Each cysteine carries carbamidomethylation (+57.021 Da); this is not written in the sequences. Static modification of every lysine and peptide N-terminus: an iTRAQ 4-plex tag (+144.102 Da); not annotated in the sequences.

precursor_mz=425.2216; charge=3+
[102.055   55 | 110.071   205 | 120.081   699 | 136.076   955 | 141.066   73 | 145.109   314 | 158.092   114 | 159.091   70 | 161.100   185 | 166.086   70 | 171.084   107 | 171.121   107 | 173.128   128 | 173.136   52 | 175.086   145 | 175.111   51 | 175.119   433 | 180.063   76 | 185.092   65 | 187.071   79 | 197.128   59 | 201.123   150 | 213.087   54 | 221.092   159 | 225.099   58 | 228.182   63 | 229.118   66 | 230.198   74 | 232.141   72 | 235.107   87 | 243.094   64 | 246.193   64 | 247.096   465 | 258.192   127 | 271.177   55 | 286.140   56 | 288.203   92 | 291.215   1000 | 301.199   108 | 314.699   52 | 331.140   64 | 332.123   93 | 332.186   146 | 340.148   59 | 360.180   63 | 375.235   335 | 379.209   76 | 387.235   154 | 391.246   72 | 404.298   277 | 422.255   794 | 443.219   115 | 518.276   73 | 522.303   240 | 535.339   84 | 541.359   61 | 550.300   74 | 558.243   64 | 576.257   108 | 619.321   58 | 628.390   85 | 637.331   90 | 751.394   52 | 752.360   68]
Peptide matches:
1. LEYSDFSIR - confident
Modified residues: only the fixed ones
Molecular formula: C55[13C]3H88N13[15N]O18
Calculated mass: 1272.6472 Da
Precursor error: -3.3 ppm
Protein match: Acylphosphatase-2 (Acyp2, P56375)
Location: 97-105
Species: Mus musculus
Order taken from the database: none
Ion assignments: immonium E = 102.06, immonium F = 120.08, immonium Y = 136.08, intact tag = 145.11, y1-NH3 = 158.09, y1 = 175.12, a1 = 230.20, b1 = 258.19, y2-NH3 = 271.18, y2 = 288.20, y3 = 375.24, b2 = 387.24, y4 = 522.30, b3 = 550.30, b4-H2O = 619.32, b4 = 637.33, b5 = 752.36

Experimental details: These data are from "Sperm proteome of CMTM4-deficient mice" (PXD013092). Species sampled: Mus musculus. The sample: material: sperm; itraq mix: Cmtm4 knockout and wild type. Protease: trypsin. MS/MS acquired on Q Exactive.